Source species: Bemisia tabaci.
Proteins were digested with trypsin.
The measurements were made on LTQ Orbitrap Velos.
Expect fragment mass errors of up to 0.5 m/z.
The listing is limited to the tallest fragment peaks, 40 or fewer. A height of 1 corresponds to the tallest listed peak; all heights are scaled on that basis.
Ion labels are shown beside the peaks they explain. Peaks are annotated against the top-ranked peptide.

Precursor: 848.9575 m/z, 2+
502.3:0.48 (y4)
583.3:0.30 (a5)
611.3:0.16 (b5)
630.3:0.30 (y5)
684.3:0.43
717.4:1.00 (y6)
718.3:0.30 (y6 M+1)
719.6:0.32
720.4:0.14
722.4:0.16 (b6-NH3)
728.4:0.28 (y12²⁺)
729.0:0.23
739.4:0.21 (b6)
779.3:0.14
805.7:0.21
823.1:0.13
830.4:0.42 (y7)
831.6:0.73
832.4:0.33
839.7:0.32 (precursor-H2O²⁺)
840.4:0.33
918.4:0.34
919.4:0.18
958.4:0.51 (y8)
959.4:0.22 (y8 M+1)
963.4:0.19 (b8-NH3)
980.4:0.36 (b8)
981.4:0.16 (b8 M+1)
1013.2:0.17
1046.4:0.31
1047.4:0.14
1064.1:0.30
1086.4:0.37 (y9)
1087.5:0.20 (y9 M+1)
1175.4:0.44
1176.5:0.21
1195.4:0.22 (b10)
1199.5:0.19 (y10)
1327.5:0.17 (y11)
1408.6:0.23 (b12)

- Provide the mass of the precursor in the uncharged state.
  First m/z − 1.00728, then × 2: 1695.900 Da.

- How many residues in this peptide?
  Residue count: 14.

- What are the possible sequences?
  LQQQLQQLSQNVNR (secure, 99%)